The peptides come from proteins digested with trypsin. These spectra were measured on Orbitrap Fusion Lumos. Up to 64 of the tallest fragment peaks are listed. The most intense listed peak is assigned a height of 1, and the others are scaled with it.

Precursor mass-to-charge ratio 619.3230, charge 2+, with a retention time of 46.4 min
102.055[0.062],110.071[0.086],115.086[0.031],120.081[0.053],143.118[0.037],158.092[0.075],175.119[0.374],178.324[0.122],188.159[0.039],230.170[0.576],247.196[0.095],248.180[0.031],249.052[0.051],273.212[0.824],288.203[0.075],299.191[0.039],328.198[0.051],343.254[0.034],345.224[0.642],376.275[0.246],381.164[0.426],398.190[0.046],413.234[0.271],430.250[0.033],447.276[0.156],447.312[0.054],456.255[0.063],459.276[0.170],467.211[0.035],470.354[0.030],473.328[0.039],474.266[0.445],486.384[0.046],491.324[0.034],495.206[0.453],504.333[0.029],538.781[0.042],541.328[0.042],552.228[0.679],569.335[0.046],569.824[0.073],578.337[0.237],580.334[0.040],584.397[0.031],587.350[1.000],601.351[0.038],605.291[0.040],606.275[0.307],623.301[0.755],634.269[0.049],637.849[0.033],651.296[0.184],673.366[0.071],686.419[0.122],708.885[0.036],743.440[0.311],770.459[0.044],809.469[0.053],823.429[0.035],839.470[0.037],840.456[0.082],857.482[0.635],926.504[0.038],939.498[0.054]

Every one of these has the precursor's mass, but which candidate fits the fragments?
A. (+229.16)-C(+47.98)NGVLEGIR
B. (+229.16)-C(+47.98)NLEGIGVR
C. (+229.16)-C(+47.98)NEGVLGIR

A fits best.

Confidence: good, 90%
Identified fragments: y5 at 587.350 | a4 at 623.301 | b3 at 552.228 | y3 at 345.224 | y8 at 857.482 | whole tag at 230.170 | b2 at 495.206 | y4 at 474.266 | b1 at 381.164 | y1 at 175.119 | y7 at 743.440 | b4 at 651.296 | y6 at 686.419 | y8-NH3 at 840.456 | y1-NH3 at 158.092 | y2 at 288.203 | y4-H2O at 456.255 | imm(E) at 102.055 | y3-NH3 at 328.198 | b4-NH3 at 634.269 | y5-H2O at 569.335 | y8-H2O at 839.470 | a2 at 467.211